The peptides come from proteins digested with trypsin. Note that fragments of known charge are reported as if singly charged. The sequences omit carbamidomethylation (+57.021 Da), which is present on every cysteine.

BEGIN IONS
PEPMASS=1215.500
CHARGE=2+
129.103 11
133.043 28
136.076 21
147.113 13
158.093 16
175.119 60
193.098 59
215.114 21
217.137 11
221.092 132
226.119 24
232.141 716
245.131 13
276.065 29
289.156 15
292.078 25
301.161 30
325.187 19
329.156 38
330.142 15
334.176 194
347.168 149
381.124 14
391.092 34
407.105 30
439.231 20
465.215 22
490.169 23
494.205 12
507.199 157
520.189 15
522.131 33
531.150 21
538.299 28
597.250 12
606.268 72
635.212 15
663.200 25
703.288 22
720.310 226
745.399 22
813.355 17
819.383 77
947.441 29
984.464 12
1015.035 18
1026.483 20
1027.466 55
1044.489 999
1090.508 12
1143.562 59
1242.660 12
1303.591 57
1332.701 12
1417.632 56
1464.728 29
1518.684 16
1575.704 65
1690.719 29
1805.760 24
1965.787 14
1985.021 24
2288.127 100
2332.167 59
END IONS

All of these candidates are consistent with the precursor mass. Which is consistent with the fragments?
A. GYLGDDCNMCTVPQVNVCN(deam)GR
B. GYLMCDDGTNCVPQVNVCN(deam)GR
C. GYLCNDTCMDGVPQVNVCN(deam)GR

B, sequence GYLMCDDGTNCVPQVNVCN(deam)GR.

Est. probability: 99%
Peak identities: 175.119 [y1], 232.141 [y2], 347.168 [y3], 507.199 [y4], 606.268 [y5], 720.310 [y6], 819.383 [y7], 947.441 [y8], 1044.489 [y9], 1143.562 [y10], 1303.591 [y11], 1417.632 [y12], 1518.684 [y13], 1575.704 [y14], 1690.719 [y15], 1805.760 [y16], 1965.787 [y17], 221.092 [b2], 334.176 [b3], 465.215 [b4], 158.093 [y1-NH3], 215.114 [y2-NH3], 329.156 [y3-H2O], 330.142 [y3-NH3], 490.169 [y4-NH3], 703.288 [y6-NH3], 1027.466 [y9-NH3], 193.098 [a2], 217.137 [internal LM-CO], 226.119 [internal PQ], 245.131 [internal LM], 276.065 [internal CD], 292.078 [internal MC], 325.187 [internal VPQ], 391.092 [internal CDD], 407.105 [internal MCD], 439.231 [internal PQVN], 520.189 [internal LMCD], 522.131 [internal MCDD], 538.299 [internal PQVNV], 133.043 [imm. C(cam)], 136.076 [imm. Y]